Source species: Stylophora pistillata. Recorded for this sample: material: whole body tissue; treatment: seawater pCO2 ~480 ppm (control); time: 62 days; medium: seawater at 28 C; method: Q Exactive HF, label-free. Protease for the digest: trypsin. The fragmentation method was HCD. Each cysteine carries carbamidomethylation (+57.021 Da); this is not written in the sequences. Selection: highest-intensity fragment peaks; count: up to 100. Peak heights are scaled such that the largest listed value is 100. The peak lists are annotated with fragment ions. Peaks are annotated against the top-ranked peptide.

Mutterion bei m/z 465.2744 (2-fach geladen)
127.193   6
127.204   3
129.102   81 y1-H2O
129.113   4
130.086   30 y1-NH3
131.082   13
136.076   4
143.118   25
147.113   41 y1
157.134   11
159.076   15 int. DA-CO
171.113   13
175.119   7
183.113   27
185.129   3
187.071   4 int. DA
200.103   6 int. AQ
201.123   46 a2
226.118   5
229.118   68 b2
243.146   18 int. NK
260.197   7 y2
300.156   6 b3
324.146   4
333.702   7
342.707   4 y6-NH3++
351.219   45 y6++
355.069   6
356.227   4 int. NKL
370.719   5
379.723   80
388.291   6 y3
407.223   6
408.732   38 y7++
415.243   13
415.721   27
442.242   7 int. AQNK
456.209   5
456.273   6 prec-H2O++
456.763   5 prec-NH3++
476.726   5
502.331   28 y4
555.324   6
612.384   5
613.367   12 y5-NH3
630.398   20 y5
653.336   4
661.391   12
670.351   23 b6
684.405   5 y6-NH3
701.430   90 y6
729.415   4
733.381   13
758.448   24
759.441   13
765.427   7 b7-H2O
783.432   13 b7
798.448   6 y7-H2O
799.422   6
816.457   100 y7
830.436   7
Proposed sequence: LDAQNKLK
Probability correct: 0.99
Modified residues: none; Monoisotopic mass: 928.5342 Da; Backbone bonds with an ion: 7 of 7; Observed mass: 928.534 Da